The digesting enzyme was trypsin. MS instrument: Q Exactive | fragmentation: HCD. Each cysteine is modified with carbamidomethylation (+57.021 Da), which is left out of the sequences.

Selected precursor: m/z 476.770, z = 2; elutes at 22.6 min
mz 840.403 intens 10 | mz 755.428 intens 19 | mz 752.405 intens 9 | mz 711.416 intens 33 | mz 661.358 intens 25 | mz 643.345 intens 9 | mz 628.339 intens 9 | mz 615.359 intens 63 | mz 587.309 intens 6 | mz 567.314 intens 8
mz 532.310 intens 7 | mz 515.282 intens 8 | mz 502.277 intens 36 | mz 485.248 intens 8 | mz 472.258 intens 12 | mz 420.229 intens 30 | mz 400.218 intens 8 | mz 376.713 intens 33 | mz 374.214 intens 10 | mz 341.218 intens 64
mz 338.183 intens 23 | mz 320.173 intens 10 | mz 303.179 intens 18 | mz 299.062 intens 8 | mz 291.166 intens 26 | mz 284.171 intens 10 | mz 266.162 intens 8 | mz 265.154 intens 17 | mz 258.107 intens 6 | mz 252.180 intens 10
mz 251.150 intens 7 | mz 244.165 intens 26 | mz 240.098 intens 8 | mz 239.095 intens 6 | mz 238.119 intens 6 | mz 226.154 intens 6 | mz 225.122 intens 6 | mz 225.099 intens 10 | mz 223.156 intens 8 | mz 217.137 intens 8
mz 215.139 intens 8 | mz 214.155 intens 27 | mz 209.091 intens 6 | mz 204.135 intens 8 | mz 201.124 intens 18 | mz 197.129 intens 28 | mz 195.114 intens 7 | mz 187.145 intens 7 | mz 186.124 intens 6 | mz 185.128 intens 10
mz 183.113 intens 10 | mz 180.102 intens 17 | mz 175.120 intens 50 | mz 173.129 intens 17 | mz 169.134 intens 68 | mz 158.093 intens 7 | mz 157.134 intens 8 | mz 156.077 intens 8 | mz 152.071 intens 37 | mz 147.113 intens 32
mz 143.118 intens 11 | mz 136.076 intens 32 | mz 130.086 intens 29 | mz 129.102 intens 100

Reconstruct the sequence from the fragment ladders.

The precursor ion (m/z 476.770, charge 2+) has a neutral mass of 951.525 Da.

y series, reading in from the C-terminus, initial value water plus a proton (19.018):
y1 175.120: +156.102 = R
y2 303.179: +128.059 = Q
y3 374.214: +71.035 = A
y4 502.277: +128.063 = Q
y5 615.359: +113.082 = L/I
Step from the final y ion to the whole peptide (MH+): 337.17 = a gap that this step does not resolve

b series read N-terminus first; origin at a proton (1.007):
b2 201.124: +200.117 = possibly L/I + S, or T + V
b3 338.183: +137.059 = H

That gives <200.117>HLQAQR; these steps do not settle the rest. L stands for leucine or isoleucine, which have the same mass.

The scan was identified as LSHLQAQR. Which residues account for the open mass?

Gap 200.117 -> LS (200.116)
The whole peptide comes to 951.525 Da, against 951.525 measured.

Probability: 99%
Assignments: 175.120 -> y1 +R, 303.179 -> y2 +Q, 374.214 -> y3 +A, 502.277 -> y4 +Q, 615.359 -> y5 +L, 376.713 -> y6++ +H, 420.229 -> y7++ +S, 201.124 -> b2 +LS, 338.183 -> b3 +H, 158.093 -> y1-NH3, 485.248 -> y4-NH3, 183.113 -> b2-H2O, 320.173 -> b3-H2O, 173.129 -> a2